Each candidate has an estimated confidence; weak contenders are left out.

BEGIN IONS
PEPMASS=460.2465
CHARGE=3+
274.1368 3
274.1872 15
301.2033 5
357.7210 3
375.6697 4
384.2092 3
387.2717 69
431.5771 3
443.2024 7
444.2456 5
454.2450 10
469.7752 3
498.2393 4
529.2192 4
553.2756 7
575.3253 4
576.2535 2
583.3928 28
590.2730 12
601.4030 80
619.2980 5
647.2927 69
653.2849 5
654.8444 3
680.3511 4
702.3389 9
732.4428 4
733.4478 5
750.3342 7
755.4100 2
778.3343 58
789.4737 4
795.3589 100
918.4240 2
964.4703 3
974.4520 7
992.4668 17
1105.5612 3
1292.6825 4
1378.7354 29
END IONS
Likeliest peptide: AAHYFGMK(+86.04)IVR
ID confidence: very likely, 90%
Modifications: hydroxyisobutyrylation on K8; Calculated monoisotopic mass: 1377.7227 Da; Share of listed intensity explained: 71%; Cleavages seen: 6 of 10; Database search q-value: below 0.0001; Protein match: Sphingosine-1-phosphate lyase 1 (Sgpl1, Q8R0X7); Observed mass: 1377.718 Da
Assignments: 274.1872 = y2, 301.2033 = y4^2, 387.2717 = y3, 443.2024 = b4, 454.2450 = p-H2O^3, 553.2756 = b9^2, 583.3928 = y4-H2O, 590.2730 = b5, 601.4030 = y4, 619.2980 = a6, 647.2927 = b6, 732.4428 = y5, 750.3342 = a7, 778.3343 = b7, 964.4703 = a8, 974.4520 = b8-H2O, 992.4668 = b8, 1378.7354 = p

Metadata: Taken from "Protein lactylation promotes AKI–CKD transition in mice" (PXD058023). The biological source of the sample is Mus musculus. Conditions of this sample: material: kidney. enzyme=trypsin. Measurements were performed with timsTOF Pro as the instrument. These are deconvoluted peaks, so an ion of higher charge, the precursor included, can appear at its 1+ m/z.